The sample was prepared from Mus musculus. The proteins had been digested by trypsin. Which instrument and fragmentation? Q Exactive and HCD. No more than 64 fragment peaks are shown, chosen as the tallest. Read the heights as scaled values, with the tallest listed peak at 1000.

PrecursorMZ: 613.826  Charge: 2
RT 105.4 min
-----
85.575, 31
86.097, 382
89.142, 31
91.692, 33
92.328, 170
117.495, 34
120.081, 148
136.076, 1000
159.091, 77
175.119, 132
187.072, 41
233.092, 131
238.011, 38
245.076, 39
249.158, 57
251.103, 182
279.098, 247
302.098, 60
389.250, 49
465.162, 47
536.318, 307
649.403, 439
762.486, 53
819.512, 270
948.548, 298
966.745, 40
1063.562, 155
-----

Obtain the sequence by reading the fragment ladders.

With m/z 613.826 and charge 2+, the precursor has a neutral mass of 1225.637 Da.

Series: y; read from: C-terminus; start: water plus a proton (19.018):
y1 175.119: +156.101 = R
y3 389.250: +214.131 = a gap consistent with L/I + T
y4 536.318: +147.068 = F
y5 649.403: +113.085 = L/I
y6 762.486: +113.083 = L/I
y7 819.512: +57.026 = G
y8 948.548: +129.036 = E
Delta (MH+ - last y): 278.10 = a gap consistent with D + Y, or F + M

Starting from a proton (1.007), the b series reads from the N-terminus:
b2 279.098: +278.091 = a gap consistent with D + Y, or F + M, or M + M(+15.99)
b 465.162: +186.064 = a gap consistent with W, or A + D, or E + G

So far the sequence reads <278.091>EGLLF<214.131>R, with masses in place of the unread parts. L = Leu or Ile.

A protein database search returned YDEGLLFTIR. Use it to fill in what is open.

The gap of 278.091 is YD, calculated 278.090.
The gap of 214.131 is TI, calculated 214.132.
Its calculated mass is 1225.634 Da, and the precursor gives 1225.637.

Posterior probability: 0.99
Matched peaks: y1 175.12 | y3 389.25 | y4 536.32 | y5 649.40 | y6 762.49 | y7 819.51 | y8 948.55 | b2 279.10 | b4 465.16 | a2 251.10 | internal-EG 187.07 | internal-DE 245.08 | internal-DEG 302.10 | Imm-L/I 86.10 | Imm-F 120.08 | Imm-Y 136.08